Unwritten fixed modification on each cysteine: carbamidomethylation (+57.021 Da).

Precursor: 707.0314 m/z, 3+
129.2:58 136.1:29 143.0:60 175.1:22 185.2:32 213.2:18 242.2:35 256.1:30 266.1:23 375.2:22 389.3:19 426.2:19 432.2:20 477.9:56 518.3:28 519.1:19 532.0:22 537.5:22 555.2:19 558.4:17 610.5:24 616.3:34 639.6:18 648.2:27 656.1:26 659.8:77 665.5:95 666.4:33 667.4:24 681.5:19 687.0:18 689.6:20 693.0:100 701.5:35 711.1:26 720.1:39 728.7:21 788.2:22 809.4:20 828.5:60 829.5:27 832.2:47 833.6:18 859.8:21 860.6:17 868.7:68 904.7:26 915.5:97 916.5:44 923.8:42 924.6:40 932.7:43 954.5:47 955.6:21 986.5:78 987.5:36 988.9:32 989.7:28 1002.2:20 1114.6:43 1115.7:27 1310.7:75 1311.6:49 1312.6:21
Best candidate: (+43.01)-VLQCHKPVQASYFETLR (prob. 0.85)
Formula: C94H147N27O27S; Error: +2.0 ppm; Explained intensity: 49%; Bonds covered: 13 of 16; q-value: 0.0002; Order taken from the database: C4-H5, P7-V8, T15-L16
Peaks accounted for: 136.1 = imm(Y); 143.0 = b1; 175.1 = y1; 256.1 = b2; 389.3 = y3; 518.3 = y4; 656.1 = y11++; 659.8 = y16+++; 665.5 = y5; 666.4 = y5 iso1; 711.1 = y12-H2O++; 720.1 = y12++; 809.4 = b6; 828.5 = y6; 829.5 = y6 iso1; 868.7 = y14++; 915.5 = y7; 932.7 = y15++; 986.5 = y8; 987.5 = y8 iso1; 988.9 = y16++; 1114.6 = y9; 1310.7 = y11; 1311.6 = y11 iso1

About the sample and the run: Sample source (organism): Mus musculus. The protease used was trypsin. Note that the data were acquired on Orbitrap Fusion ETD with HCD fragmentation. Fragments were measured at unit resolution, so match them within 0.5 m/z.